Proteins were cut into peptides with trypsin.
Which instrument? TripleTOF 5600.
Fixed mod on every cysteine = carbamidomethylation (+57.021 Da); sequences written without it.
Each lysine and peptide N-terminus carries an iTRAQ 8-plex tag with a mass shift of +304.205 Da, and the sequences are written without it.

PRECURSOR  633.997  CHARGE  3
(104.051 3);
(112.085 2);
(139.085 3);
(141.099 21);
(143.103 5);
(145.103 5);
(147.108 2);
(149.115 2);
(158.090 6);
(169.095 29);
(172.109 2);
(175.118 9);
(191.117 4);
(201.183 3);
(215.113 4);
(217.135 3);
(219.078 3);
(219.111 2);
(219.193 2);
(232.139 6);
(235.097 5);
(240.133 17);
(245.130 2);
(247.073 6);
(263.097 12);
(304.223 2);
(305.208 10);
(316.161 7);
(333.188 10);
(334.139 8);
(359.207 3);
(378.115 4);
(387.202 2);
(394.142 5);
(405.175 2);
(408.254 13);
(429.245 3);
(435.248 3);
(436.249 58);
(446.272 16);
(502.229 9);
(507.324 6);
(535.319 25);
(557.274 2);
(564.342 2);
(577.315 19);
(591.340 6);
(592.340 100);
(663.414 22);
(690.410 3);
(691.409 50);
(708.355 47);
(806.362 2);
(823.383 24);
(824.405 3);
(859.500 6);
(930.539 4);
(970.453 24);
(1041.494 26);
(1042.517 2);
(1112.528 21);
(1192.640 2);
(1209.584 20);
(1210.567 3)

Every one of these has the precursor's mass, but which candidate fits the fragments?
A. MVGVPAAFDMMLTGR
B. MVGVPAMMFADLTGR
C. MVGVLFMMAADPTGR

Chosen: A (MVGVPAAFDMMLTGR). Count the b and y ions that match: 18 for A, 12 for B and 8 for C.

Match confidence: 0.99
Assignments: {"104.051": "imm. M", "158.090": "y1-NH3", "169.095": "PA internal", "175.118": "y1", "191.117": "AF-CO internal", "215.113": "y2-NH3", "217.135": "ML-CO internal", "219.078": "DM-CO internal", "219.111": "AF internal", "232.139": "y2", "240.133": "PAA internal", "245.130": "ML internal", "247.073": "DM internal", "316.161": "y3-NH3", "333.188": "y3", "334.139": "AFD internal", "378.115": "DMM internal", "387.202": "PAAF internal", "394.142": "FDM internal", "405.175": "AAFD internal", "408.254": "a1", "429.245": "y4-NH3", "436.249": "b1", "446.272": "y4", "502.229": "PAAFD internal", "507.324": "a2", "535.319": "b2", "564.342": "a3", "577.315": "y5", "592.340": "b3", "663.414": "a4", "691.409": "b4", "708.355": "y6", "806.362": "y7-NH3", "823.383": "y7", "859.500": "b6", "930.539": "b7", "970.453": "y8", "1041.494": "y9", "1112.528": "y10", "1192.640": "b9", "1209.584": "y11"}